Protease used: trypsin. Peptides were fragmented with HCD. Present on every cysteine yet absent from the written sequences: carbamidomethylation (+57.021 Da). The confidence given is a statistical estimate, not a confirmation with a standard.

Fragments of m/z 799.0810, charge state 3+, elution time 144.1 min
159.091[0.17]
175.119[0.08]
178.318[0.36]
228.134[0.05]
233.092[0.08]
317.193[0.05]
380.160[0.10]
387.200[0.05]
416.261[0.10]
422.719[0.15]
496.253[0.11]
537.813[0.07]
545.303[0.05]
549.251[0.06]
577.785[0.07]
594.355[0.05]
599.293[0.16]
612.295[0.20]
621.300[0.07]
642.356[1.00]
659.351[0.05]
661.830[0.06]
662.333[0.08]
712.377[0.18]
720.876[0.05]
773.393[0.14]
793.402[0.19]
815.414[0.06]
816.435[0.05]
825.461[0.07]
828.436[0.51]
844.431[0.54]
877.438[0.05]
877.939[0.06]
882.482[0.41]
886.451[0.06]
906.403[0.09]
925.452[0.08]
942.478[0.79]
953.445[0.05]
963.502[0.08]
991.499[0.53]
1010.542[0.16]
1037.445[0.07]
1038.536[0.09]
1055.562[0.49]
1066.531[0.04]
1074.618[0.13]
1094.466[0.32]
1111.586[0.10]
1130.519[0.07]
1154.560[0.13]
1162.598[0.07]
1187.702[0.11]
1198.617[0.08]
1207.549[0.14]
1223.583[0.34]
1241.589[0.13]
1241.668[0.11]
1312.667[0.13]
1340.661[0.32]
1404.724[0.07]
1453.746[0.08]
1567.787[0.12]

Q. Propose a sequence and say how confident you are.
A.
1. RPEYINAFYSVINWPEVAAR, probability 99%

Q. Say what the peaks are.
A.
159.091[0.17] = imm(W)
175.119[0.08] = y1
178.318[0.36] = none
228.134[0.05] = int. IN
233.092[0.08] = none
317.193[0.05] = y3
380.160[0.10] = none
387.200[0.05] = b6++
416.261[0.10] = y4
422.719[0.15] = b7++
496.253[0.11] = b8++
537.813[0.07] = none
545.303[0.05] = y5
549.251[0.06] = none
577.785[0.07] = b9++
594.355[0.05] = none
599.293[0.16] = none
612.295[0.20] = b10-H2O++
621.300[0.07] = b10++
642.356[1.00] = y6
659.351[0.05] = b5
661.830[0.06] = b11-H2O++
662.333[0.08] = b11-H2O++ 13C
712.377[0.18] = none
720.876[0.05] = none
773.393[0.14] = b6
793.402[0.19] = parent-NH3+++
815.414[0.06] = none
816.435[0.05] = a7
825.461[0.07] = none
828.436[0.51] = y7
844.431[0.54] = b7
877.438[0.05] = b14++
877.939[0.06] = b14++ 13C
882.482[0.41] = none
886.451[0.06] = none
906.403[0.09] = none
925.452[0.08] = y8-NH3
942.478[0.79] = y8
953.445[0.05] = none
963.502[0.08] = a8
991.499[0.53] = b8
1010.542[0.16] = none
1037.445[0.07] = none
1038.536[0.09] = y9-NH3
1055.562[0.49] = y9
1066.531[0.04] = b18-H2O++
1074.618[0.13] = none
1094.466[0.32] = none
1111.586[0.10] = none
1130.519[0.07] = none
1154.560[0.13] = b9
1162.598[0.07] = none
1187.702[0.11] = none
1198.617[0.08] = none
1207.549[0.14] = none
1223.583[0.34] = b10-H2O
1241.589[0.13] = b10
1241.668[0.11] = y11
1312.667[0.13] = a11
1340.661[0.32] = b11
1404.724[0.07] = y12
1453.746[0.08] = b12
1567.787[0.12] = b13

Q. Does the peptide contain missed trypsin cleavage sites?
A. Count: 0.

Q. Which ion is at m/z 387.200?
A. mz=387.200; ion=b6++; description=the first 6 residues (RPEYIN), charge 2+